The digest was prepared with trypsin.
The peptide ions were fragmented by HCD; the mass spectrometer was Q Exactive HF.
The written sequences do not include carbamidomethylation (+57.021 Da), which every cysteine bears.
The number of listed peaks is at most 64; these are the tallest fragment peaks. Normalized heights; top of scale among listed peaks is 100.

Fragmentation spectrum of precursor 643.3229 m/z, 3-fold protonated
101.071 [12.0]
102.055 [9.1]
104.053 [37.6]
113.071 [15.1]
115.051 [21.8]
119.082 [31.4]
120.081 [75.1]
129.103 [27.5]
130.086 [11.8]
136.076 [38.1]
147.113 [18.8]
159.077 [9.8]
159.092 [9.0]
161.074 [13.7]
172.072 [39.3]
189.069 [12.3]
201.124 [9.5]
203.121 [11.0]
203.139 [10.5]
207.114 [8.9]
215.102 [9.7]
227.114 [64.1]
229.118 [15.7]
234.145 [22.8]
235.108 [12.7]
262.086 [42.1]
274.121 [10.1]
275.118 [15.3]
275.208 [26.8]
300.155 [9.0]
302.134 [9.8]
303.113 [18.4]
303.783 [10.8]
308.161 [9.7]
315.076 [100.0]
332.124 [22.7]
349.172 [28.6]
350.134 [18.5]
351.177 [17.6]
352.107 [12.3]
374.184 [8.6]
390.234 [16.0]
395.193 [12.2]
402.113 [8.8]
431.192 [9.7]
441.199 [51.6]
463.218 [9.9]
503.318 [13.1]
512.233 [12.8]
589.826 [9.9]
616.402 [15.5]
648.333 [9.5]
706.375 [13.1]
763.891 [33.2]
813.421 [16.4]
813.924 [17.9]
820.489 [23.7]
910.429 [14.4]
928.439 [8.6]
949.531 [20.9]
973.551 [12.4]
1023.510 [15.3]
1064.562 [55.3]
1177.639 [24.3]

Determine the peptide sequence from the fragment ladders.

Neutral mass 1926.947 Da (precursor m/z 643.3229, 3+).

Reading from the C-terminal end, the y series starts at water plus a proton (19.018):
y1 147.113: +128.095 = K
y2 275.208: +128.095 = K
y3 390.234: +115.026 = D
y4 503.318: +113.084 = L/I
y5 616.402: +113.084 = L/I
y7 820.489: +204.087 = possibly F + G
y8 949.531: +129.042 = E
y9 1064.562: +115.031 = D
y10 1177.639: +113.077 = L/I
From the last y ion up to MH+: 750.32 = an unassigned stretch

We read the b series from the N-terminus, starting from a proton (1.007):
b? 115.051: +114.044 = tentatively N, or G + G
b? 172.072: +57.021 = G
b? 303.113: +131.041 = M

Joining the ladders at b 303.113 and y 1177.639: 448.21 = an unassigned stretch

So far the sequence reads (114.044 Da)GM(448.21 Da)LDE(204.087 Da)LLDKK, with masses in place of the unread parts. I and L are not distinguished.

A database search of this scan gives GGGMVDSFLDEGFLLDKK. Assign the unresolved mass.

Gap 114.044 -> GG (114.043)
Gap 448.21 -> VDSF (448.196)
Gap 204.087 -> GF (204.090)
Calculated mass 1926.940 Da; observed 1926.947 Da.

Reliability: near certain
Fragment ions: 147.11 [y(1) +K] | 275.21 [y(2) +K] | 390.23 [y(3) +D] | 503.32 [y(4) +L] | 616.40 [y(5) +L] | 820.49 [y(7) +GF] | 949.53 [y(8) +E] | 1064.56 [y(9) +D] | 1177.64 [y(10) +L] | 706.38 [y(12)^2 +SF] | 763.89 [y(13)^2 +D] | 813.42 [y(14)^2 +V] | 115.05 [b(2) +GG] | 172.07 [b(3) +G] | 303.11 [b(4) +M] | 129.10 [y(1)-H2O] | 130.09 [y(1)-NH3] | 275.12 [a(4)] | 302.13 [internal-VDS] | 332.12 [internal-DSF-H2O] | 350.13 [internal-DSF] | 463.22 [internal-DSFL] | 102.06 [imm E] | 104.05 [imm M] | 120.08 [imm F] | 813.92 [y(14)^2+i]